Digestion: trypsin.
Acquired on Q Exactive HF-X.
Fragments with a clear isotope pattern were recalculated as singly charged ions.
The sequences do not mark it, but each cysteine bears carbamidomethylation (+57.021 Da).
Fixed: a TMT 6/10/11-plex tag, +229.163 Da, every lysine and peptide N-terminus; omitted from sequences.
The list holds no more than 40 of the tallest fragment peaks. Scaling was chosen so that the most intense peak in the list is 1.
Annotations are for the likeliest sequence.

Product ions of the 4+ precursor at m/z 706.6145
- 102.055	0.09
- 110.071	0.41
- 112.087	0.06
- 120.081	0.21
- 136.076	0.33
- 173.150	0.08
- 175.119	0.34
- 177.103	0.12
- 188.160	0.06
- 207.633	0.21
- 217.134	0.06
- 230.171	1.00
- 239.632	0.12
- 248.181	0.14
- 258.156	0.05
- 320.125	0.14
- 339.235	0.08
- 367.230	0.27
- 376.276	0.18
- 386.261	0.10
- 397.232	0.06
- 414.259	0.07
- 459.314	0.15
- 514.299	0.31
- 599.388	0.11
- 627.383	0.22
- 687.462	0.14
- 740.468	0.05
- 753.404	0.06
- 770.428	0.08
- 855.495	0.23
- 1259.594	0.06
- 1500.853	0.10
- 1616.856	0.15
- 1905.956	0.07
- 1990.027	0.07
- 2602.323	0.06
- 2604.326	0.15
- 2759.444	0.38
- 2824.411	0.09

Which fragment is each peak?
y1+ +R at 175.119, y3++ +M[+15.9949]R at 239.632, b1+ +H at 367.230, b2+ +F at 514.299, b3+ +I at 627.383, b4+ +L at 740.468, b5+ +D at 855.495, b8+ +ECD at 1259.594, b9+ +K at 1616.856, b12+ +MLE at 1990.027, y3-CH4SO+ at 414.259, y3-CH4SO++ at 207.633, y6-CH4SO+ at 770.428, y10-CH4SO+ at 1500.853, a1+ at 339.235, a3+ at 599.388, imm(E) at 102.055, imm(H) at 110.071, imm(R-NH3) at 112.087, imm(F) at 120.081, cleaved tag at 230.171

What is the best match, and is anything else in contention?
HFILDECDKMLEQLDM[+15.9949]RR 0.98

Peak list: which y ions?
y1 and y3.

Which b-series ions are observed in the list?
b1, b2, b3, b4, b5, b8, b9 and b12.